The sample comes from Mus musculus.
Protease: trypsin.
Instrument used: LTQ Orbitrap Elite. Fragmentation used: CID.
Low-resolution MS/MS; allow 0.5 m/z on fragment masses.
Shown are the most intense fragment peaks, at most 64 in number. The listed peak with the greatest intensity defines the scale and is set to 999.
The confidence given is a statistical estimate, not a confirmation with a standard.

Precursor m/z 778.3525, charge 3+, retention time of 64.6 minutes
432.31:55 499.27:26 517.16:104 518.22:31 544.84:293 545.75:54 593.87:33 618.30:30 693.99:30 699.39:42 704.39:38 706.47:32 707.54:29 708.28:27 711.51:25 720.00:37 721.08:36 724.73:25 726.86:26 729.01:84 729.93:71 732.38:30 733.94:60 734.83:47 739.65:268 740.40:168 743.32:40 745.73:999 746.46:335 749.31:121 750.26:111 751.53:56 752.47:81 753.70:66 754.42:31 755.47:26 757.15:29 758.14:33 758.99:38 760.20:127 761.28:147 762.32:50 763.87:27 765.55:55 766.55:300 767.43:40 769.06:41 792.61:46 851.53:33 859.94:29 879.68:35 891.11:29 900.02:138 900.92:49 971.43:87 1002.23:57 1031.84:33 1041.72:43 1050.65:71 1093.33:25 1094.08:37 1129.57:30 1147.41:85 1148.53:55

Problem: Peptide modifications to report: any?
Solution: Yes, specifically phosphorylation on S9.

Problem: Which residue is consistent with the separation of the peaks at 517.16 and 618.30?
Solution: For a gap of 101.14, the match is threonine (T), with residue mass 101.05.

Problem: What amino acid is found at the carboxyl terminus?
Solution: K = lysine.

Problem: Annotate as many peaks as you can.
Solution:
517.16 y5
618.30 y6 +T
1147.41 y11
544.84 b9-H3PO4 2+
749.31 b12-H2O 2+
859.94 b15-H3PO4 2+
900.02 b15-H2O 2+
745.73 prec-H3PO4 3+
518.22 y5 isotope
1148.53 y11 isotope

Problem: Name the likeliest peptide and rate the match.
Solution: RDYGEELRS(ph)PMTSLTPGESK 90%

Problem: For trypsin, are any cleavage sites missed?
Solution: Count: 2. Location: after R1 and R8.

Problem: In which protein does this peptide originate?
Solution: Synaptotagmin-11 (Syt11, Q9R0N3), residues 125 to 144.

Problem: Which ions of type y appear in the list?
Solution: y5, y6 and y11.

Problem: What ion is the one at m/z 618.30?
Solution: m/z 618.30 is labelled y6, which refers to the last 6 residues (TPGESK), charge 1+.